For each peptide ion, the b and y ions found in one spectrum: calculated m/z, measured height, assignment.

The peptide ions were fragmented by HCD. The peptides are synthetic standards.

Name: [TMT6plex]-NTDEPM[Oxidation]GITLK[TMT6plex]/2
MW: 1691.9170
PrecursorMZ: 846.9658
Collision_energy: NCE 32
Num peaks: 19
344.2131 24 b1
376.2757 46 y1
445.2608 12 b2
489.3598 23 y2
502.8042 2 y7^2+
560.2878 100 b3
590.4075 35 y3
689.3303 67 b4
703.4915 5 y4
760.5130 18 y5
933.4185 3 b6
990.4400 3 b7
1004.6012 14 y7
1103.5240 4 b8
1133.6438 7 y8
1204.5718 2 b9
1248.6707 2 y9
1317.6558 2 b10
1349.7184 2 y10

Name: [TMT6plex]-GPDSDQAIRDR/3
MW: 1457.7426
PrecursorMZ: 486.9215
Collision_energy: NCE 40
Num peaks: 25
175.1190 89 y1
223.6271 2 y3^2+
280.1692 4 y4^2+
287.1917 37 b1
290.1459 19 y2
315.6877 8 y5^2+
379.7170 100 y6^2+
384.2444 2 b2
437.2305 3 y7^2+
446.2470 1 y3
480.7465 55 y8^2+
499.2714 82 b3
538.2599 2 y9^2+
559.3311 2 y4
585.3093 11 b9^2+
586.3034 24 b4
586.7864 11 y10^2+
630.3682 4 y5
642.8227 17 b10^2+
701.3303 56 b5
758.4268 2 y6
829.3889 6 b6
873.4537 1 y7
900.4260 5 b7
1013.5101 1 b8

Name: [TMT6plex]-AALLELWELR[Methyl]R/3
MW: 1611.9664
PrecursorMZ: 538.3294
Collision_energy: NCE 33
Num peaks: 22
175.1190 71 y1
229.6635 45 y3^2+
294.1848 6 y4^2+
301.2073 6 b1
345.2357 3 y2
372.2444 13 b2
387.2245 14 y5^2+
443.7665 100 y6^2+
458.3198 8 y3
485.3285 53 b3
508.2878 4 y7^2+
564.8298 4 y8^2+
587.3624 13 y4
598.4125 45 b4
621.3719 5 y9^2+
656.8904 12 y10^2+
719.9346 44 b10^2+
727.4551 94 b5
773.4417 8 y5
840.5392 35 b6
1026.6185 5 b7
1155.6611 9 b8